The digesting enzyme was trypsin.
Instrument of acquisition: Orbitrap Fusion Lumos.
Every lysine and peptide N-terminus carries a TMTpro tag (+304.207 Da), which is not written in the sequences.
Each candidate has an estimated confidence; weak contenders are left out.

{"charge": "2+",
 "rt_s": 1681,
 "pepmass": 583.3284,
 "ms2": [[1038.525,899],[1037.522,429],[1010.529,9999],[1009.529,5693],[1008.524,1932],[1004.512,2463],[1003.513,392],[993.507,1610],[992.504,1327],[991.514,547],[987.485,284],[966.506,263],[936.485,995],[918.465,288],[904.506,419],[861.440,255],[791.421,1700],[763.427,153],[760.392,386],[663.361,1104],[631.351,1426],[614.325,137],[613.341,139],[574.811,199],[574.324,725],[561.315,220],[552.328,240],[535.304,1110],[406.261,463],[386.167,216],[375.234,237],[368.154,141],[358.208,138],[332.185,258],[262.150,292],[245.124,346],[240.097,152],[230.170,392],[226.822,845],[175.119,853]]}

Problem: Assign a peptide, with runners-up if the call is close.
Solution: {"TEQQISR": "99%"}

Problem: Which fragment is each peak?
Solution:
* 175.119 = y(1)
* 245.124 = y(2)-NH3
* 262.150 = y(2)
* 358.208 = y(3)-NH3
* 368.154 = internal-EQQ-H2O
* 375.234 = y(3)
* 386.167 = internal-EQQ
* 406.261 = b(1)
* 535.304 = b(2)
* 574.324 = prec-H2O++
* 574.811 = prec-NH3++
* 613.341 = y(5)-H2O
* 614.325 = y(5)-NH3
* 631.351 = y(5)
* 663.361 = b(3)
* 760.392 = y(6)
* 763.427 = a(4)
* 791.421 = b(4)
* 904.506 = b(5)